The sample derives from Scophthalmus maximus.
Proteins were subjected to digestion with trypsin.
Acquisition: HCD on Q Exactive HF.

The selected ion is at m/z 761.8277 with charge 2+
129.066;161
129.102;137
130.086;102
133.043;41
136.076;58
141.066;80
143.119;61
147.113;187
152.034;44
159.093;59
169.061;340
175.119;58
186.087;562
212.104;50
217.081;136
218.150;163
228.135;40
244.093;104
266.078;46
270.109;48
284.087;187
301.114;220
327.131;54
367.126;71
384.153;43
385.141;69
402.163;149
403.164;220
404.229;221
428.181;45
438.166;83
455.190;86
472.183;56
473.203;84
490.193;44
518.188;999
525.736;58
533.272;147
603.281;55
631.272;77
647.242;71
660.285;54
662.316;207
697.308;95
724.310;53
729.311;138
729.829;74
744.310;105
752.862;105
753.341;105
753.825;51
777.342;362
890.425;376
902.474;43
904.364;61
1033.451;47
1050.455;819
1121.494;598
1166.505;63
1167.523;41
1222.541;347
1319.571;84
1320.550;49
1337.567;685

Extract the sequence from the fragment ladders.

At charge 2+, a precursor m/z of 761.8277 gives a neutral mass of 1521.641 Da.

For the y series, read from the C-terminus and start from water plus a proton (19.018):
y1 147.113: +128.095 = K
y2 218.150: +71.037 = A
y3 404.229: +186.079 = W
y4 533.272: +129.043 = E
y5 662.316: +129.044 = E
y6 777.342: +115.026 = D
y7 890.425: +113.083 = L/I
y8 1050.455: +160.030 = C(+57.02)
y9 1121.494: +71.039 = A
y10 1222.541: +101.047 = T
y11 1337.567: +115.026 = D
Intact peptide (MH+) less the final y ion: 185.08 = possibly A + N, or G + Q

b fragments, read from the N-terminus, starting with one proton (1.007):
b2 186.087: +185.080 = possibly A + N, or G + Q
b3 301.114: +115.027 = D
b4 402.163: +101.049 = T
b5 473.203: +71.040 = A

What the steps support is [185.080]DTAC(cam)LDEEWAK; they leave the rest open. L is written for L/I.

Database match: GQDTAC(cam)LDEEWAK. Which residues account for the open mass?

- GQ: calculated 185.080, observed 185.080
The peptide's calculated mass is 1521.641 Da.

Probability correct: 99%
Annotation: 129.10 (y1-H2O) | 130.09 (y1-NH3) | 133.04 (immonium C(cam)) | 147.11 (y1) | 159.09 (immonium W) | 169.06 (b2-NH3) | 186.09 (b2) | 217.08 (internal DT) | 218.15 (y2) | 244.09 (internal QD) | 284.09 (b3-NH3) | 301.11 (b3) | 384.15 (b4-H2O) | 402.16 (b4) | 404.23 (y3) | 455.19 (b5-H2O) | 473.20 (b5) | 518.19 (internal C(cam)LDE) | 525.74 (y8²⁺) | 533.27 (y4) | 660.29 (y11-H2O²⁺) | 662.32 (y5) | 724.31 (y12-H2O²⁺) | 777.34 (y6) | 890.43 (y7) | 1050.46 (y8) | 1121.49 (y9) | 1222.54 (y10) | 1320.55 (y11-NH3) | 1337.57 (y11)